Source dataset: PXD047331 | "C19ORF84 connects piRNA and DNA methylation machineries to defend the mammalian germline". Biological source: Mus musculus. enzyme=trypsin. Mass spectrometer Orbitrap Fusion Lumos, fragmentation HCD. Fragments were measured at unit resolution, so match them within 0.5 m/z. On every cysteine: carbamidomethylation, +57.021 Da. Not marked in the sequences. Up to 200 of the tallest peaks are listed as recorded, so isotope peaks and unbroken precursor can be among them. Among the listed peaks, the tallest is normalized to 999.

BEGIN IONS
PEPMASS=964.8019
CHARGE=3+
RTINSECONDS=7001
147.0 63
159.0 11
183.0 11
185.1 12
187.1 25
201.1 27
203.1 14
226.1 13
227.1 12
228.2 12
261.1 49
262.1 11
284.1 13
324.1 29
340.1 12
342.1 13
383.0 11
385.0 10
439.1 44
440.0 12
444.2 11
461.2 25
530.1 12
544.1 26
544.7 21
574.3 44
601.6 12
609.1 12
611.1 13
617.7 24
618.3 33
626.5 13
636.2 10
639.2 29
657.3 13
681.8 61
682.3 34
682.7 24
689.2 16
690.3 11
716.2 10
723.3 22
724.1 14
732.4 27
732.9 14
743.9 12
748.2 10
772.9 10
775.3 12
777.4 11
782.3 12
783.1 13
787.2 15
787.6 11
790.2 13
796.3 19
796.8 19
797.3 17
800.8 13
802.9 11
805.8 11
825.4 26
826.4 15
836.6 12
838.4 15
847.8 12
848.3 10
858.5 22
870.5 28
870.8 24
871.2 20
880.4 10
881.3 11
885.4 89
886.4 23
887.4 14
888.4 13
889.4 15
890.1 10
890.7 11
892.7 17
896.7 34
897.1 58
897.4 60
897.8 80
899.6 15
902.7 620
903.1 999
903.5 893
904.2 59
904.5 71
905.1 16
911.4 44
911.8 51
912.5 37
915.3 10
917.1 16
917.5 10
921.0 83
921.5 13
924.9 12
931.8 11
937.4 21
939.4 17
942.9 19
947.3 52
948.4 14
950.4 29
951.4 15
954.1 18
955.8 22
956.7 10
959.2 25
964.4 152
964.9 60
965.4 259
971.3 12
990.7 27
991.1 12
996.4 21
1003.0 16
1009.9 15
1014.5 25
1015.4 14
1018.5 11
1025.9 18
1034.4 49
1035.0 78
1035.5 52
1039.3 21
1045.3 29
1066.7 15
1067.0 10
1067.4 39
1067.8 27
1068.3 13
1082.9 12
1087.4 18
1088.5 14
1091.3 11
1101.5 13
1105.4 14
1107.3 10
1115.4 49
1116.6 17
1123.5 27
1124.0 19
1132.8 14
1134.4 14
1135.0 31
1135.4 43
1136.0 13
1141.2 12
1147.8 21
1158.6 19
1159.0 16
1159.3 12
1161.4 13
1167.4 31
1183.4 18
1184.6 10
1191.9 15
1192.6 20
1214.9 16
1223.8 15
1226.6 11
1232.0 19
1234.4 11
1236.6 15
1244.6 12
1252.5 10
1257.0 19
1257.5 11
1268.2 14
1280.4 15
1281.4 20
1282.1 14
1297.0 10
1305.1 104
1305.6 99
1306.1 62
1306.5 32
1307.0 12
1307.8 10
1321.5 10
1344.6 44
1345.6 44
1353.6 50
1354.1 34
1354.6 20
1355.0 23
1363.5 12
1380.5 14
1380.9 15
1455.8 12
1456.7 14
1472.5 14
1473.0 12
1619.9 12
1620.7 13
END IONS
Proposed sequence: GEPPEDSLPVDHFQTQTEPVDLSINK (prob. 90%)
Modified residues: none; Chemical formula: C126H194N32O46; Precursor error: +0.5 ppm; Share of listed intensity explained: 23%; From protein: Krueppel-like factor 12 (Klf12, O35738); Position in protein: 63-88; Neutral mass: 2891.384 Da
Annotation: 147.0 is y1 | 187.1 is b2 | 261.1 is y2 | 461.2 is y4 | 574.3 is y5 | 885.4 is y8 | 886.4 is y8 M+1 | 903.1 is y24^3 | 1014.5 is y9 | 1015.4 is y9 M+1 | 1034.4 is y18^2 | 1115.4 is y10 | 1305.1 is y23^2 | 1344.6 is y12 | 1353.6 is y24^2